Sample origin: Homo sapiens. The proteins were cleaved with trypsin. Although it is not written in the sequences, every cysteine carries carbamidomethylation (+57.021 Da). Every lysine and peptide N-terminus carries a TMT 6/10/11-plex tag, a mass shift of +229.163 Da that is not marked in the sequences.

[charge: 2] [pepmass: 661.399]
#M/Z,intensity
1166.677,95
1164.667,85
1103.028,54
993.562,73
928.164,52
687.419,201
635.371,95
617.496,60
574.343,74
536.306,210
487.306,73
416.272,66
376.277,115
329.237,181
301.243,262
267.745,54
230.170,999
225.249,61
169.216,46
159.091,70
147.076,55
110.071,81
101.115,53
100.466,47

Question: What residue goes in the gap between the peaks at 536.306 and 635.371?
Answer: Delta = 99.065; match: valine (V) (residue mass 99.068).

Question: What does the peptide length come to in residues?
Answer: 8 residues long.

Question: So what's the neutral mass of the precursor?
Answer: A neutral mass of 1320.783 Da follows from (m/z − 1.00728) × 2.

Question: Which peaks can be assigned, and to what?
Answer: 230.170 [whole tag], 301.243 [a(1)], 536.306 [y(2)], 687.419 [b(5)], 329.237 [b(1)], 376.277 [y(1)], 635.371 [y(3)], 574.343 [b(4)], 993.562 [y(7)], 487.306 [b(3)], 416.272 [b(2)]

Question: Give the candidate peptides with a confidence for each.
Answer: VSASLVCK
Match probability: 99%

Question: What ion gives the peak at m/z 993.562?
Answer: Assignment for m/z 993.562: y(7), i.e. the last 7 residues (SASLVCK), charge 1+.

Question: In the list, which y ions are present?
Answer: y1, y2, y3 and y7.